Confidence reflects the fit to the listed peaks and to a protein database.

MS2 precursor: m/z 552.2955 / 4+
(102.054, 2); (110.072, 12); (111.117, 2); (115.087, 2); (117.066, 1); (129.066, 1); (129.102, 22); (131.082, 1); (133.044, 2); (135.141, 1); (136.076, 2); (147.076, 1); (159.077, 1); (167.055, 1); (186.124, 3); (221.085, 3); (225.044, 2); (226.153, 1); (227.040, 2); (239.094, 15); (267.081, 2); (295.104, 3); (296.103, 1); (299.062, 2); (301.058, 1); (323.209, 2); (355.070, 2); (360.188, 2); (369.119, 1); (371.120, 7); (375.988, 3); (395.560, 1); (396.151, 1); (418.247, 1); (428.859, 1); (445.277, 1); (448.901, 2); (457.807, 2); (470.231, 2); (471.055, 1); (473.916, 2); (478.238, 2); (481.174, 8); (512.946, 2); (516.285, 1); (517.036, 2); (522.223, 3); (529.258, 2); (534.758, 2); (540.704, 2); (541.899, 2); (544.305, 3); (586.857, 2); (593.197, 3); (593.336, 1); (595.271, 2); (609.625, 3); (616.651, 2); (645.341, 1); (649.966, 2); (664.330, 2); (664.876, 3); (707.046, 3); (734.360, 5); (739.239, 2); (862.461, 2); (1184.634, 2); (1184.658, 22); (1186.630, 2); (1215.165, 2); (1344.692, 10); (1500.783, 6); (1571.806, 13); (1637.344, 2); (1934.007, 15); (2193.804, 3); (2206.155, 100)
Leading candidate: SGKSFKAGVC(+57.02)PPKKSAQC(+57.02)LR
ID confidence: highly likely, 90%
Other candidates: none
Modified residues: carbamidomethylation on C10 and carbamidomethylation on C18; Molecular formula: C94H160N30O27S2; Monoisotopic mass: 2205.1511 Da; Intensity explained: 53%; Bond coverage: 10 of 19; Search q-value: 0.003; Taxon: Homo sapiens
Explained peaks:
a2: 117.066
imm(C(cam)): 133.044
internal PPK: 323.209
b4: 360.188
y10(3+): 395.560
y18(4+): 516.285
y9(2+): 544.305
y17(3+): 645.341
y11-NH3(2+): 664.330
y19(3+): 707.046
y6: 734.360
y7: 862.461
y10: 1184.658
b13: 1344.692
y13: 1500.783
y14: 1571.806
y17: 1934.007
precursor: 2206.155

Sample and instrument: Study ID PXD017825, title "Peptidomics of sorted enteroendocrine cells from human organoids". Organism: Homo sapiens. Enzyme field: none; sample not digested. For these measurements the instrument was Q Exactive.